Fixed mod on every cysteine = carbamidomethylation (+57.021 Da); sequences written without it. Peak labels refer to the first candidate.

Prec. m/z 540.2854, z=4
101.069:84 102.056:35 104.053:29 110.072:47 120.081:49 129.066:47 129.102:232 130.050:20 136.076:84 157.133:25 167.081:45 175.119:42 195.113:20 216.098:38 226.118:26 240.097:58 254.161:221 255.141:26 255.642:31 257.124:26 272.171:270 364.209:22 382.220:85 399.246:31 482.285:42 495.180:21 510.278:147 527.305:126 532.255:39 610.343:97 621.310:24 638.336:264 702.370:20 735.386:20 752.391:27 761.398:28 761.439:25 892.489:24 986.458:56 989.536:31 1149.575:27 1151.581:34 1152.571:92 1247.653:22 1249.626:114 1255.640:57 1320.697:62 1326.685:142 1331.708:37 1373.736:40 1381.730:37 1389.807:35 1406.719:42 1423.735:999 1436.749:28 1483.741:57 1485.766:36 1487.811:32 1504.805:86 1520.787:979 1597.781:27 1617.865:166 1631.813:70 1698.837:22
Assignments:
m/z 175.12: y(1) +R
m/z 272.17: y(2) +P
m/z 532.26: y(4) +ME
m/z 986.46: y(8)
m/z 1255.64: y(10) +LR
m/z 1326.69: y(11) +A
m/z 1423.74: y(12) +P
m/z 1520.79: y(13) +P
m/z 254.16: b(2) +RP
m/z 382.22: b(3) +Q
m/z 510.28: b(4) +Q
m/z 255.64: b(4)(2+)
m/z 638.34: b(5) +Q
m/z 735.39: b(6) +P
m/z 1406.72: y(12)-NH3
m/z 752.39: y(13)-NH3(2+)
m/z 1631.81: y(14)-NH3
m/z 364.21: b(3)-H2O
m/z 621.31: b(5)-NH3
m/z 1381.73: b(12)-NH3
m/z 482.29: a(4)
m/z 610.34: a(5)
m/z 195.11: internal PP
m/z 226.12: internal PQ
m/z 257.12: internal QQ
m/z 102.06: imm. E
m/z 104.05: imm. M
Ranked matches:
#1 RPQQQPPALRPEVEMEPR (confidence 99%)
Modified residues: none; Chemical formula: C92H152N30O28S; Precursor mass error: +0.6 ppm; Intensity explained: 66%; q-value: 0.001; Order not fixed by the main ion series: R1-P2, L9-R10, P11-E14, M15-E16

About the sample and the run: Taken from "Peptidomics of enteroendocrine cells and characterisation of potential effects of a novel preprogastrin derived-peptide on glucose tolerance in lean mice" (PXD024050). The sample comes from Mus musculus. FACS-sorted cells or tissue homogenised in 6 M guanidine HCl, 80% acetonitrile precipitation, HLB µElution SPE, reduction and alkylation; nano-flow LC-MS/MS on Q Exactive Plus, data-dependent acquisition, PEAKS identification. No protease step here; the peptides were measured undigested.